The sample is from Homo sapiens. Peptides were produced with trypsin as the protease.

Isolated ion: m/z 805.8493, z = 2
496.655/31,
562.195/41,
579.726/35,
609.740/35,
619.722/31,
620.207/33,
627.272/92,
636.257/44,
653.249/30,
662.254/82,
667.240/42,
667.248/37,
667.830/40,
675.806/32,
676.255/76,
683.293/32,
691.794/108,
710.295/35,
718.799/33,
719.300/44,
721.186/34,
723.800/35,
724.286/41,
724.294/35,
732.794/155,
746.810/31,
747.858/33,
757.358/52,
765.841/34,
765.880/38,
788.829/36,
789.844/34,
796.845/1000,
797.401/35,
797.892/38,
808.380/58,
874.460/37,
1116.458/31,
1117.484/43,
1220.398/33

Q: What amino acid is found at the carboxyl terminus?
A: The residue is lysine (K).

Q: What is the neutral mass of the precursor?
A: Neutral mass = 2 × (m/z − 1.00728) = 1609.684 Da.

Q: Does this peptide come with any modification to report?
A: Yes. What should be reported: phosphorylation on Y5 and phosphorylation on Y7.

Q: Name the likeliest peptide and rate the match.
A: EVEHY(ph)KY(ph)ELLK [0.99]

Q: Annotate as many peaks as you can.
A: 627.272: y8(2+); 667.248: b9-H2O(2+); 676.255: b9(2+); 691.794: y9(2+); 723.800: b10-H2O(2+); 724.286: b10-NH3(2+); 732.794: b10(2+); 796.845: precursor-H2O(2+); 1220.398: b8-H2O

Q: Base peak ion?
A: m/z 796.845: precursor-H2O(2+), the whole peptide after loss of water.

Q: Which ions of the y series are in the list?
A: y8 and y9.

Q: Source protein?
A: Schlafen family member 11 (SLFN11, Q7Z7L1), residues 818 to 828.

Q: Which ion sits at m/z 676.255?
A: The ion b9(2+) accounts for m/z 676.255: the first 9 residues (EVEHYKYEL), charge 2+.